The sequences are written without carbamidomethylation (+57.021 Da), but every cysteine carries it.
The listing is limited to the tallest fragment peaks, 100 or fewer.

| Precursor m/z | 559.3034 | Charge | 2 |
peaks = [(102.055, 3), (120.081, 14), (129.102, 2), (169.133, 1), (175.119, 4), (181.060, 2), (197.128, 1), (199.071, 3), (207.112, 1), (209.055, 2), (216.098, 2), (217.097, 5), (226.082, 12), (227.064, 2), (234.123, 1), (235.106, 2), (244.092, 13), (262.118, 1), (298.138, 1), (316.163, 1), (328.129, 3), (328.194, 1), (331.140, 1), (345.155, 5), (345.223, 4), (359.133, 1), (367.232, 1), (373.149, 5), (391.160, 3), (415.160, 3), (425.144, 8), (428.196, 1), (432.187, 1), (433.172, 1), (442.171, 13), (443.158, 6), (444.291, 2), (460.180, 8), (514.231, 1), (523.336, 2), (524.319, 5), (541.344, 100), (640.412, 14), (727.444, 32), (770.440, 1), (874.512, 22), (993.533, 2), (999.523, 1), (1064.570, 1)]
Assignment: ENFSVPVGLR
Match probability: 0.99
Could also be: none
Modifications: none | Precursor error: -0.5 ppm | Matched intensity: 80% | Backbone bonds with an ion: 7 of 9 | Order taken from the database: E1-N2, G8-L9
Interpreted peaks: y5 541.344, y7 727.444, y8 874.512, y6 640.412, F immonium 120.081, b2 244.092, b2-H2O 226.082, b4-H2O 460.180, y5-NH3 524.319, b3-H2O 373.149, FS-H2O internal 217.097, y3 345.223, y1 175.119, a1 102.055, b3 391.160, y4 444.291, a2 216.098, b2-NH3 227.064, FS internal 235.106, NF-CO internal 234.123, FS-CO internal 207.112, PVGL internal 367.232, NF internal 262.118, y3-NH3 328.194, VP-CO internal 169.133, VP internal 197.128

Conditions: The proteins had been digested by trypsin. Instrument of acquisition: Orbitrap Fusion Lumos.